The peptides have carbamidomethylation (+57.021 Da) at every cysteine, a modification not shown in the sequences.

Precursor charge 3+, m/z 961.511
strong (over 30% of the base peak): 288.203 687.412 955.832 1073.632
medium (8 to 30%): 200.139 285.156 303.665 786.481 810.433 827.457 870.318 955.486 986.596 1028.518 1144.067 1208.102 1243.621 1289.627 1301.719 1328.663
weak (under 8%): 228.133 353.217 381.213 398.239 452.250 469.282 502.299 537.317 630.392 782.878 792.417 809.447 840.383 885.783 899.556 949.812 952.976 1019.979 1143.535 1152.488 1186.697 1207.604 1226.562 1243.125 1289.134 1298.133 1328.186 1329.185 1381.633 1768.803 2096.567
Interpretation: QVGIAKTEPGDENNQDISSLVGKVDIR (good)
Mods: none | Theoretical neutral mass: 2881.4781 Da | Bond coverage: 15 of 26 | Observed mass: 2881.511 Da | Order not fixed by the main ion series: Q1-V2, K6-E8, P9-Q15, V24-D25, I26-R27
Peak identities: y2 (288.203); y4 (502.299); y5 (630.392); y6 (687.412); y7 (786.481); y8 (899.556); y9 (986.596); y10 (1073.632); y10++ (537.317); y11 (1186.697); y12 (1301.719); y19++ (1028.518); y22++ (1207.604); y23++ (1243.125); y25++ (1328.186); y25+++ (885.783); b2 (228.133); b3 (285.156); b4 (398.239); b5 (469.282); b8 (827.457); b25++ (1298.133); b4-NH3 (381.213); b5-NH3 (452.250); b8-H2O (809.447); b8-NH3 (810.433); b16-NH3++ (840.383); b25-H2O++ (1289.134); b25-NH3++ (1289.627); a2 (200.139); p-H2O+++ (955.486); p-NH3+++ (955.832); y22++ M+1 (1208.102); y23++ M+1 (1243.621)

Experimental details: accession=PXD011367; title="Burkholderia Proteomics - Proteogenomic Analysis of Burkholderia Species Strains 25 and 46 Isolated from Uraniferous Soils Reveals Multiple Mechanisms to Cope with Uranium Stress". Sample organism: Burkholderia sp. H5.7(2011). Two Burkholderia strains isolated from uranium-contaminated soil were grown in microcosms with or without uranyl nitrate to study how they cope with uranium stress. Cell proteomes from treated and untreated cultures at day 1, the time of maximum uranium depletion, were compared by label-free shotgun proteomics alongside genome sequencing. Conditions of this sample: strain: SRS-46; genome: SAMN08567954; material: cells; treatment: uranyl nitrate; dose: 1000 µM uranium; time: 1 day; medium: 4 M medium with 0.04% yeast extract. The proteins had been digested by trypsin. Mass spectrometer used: Q Exactive.